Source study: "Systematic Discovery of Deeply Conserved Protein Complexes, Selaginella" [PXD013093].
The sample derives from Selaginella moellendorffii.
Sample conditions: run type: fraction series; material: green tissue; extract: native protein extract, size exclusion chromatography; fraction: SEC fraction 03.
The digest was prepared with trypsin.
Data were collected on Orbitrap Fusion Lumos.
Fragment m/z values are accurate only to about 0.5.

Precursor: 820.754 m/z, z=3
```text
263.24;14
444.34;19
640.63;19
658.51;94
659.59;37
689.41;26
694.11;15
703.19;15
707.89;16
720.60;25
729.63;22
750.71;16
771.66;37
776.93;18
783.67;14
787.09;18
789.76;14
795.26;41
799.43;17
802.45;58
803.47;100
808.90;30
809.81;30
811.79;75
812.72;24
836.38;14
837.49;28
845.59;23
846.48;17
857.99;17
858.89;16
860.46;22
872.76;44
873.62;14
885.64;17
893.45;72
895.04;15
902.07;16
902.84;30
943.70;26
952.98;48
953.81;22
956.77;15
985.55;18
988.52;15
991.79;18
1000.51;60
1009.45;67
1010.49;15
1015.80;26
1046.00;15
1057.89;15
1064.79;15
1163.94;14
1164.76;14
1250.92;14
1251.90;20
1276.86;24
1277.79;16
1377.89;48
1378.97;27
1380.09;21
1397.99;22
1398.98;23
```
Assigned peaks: y4 = 444.34, y6 +TL = 658.51, y7 +I = 771.66, y8 +T = 872.76, y9 +L = 985.55, b8 = 860.46, b9 +K = 988.52, b11 +DF = 1250.92, b14^2+ +PQL = 795.26, b15^2+ +T = 845.59, b16^2+ +I = 902.07, b17^2+ +T = 952.98, b18^2+ +L = 1009.45, b19^2+ +P = 1057.89, b17-18^2+ = 943.70, b13-18^2+ or b7-18 = 729.63, y6 13C = 659.59, y8 13C = 873.62
Suggested sequence: GNEM(ox)AEVLKDFPQLTITLPDGR
Match confidence: probable
Close rivals: none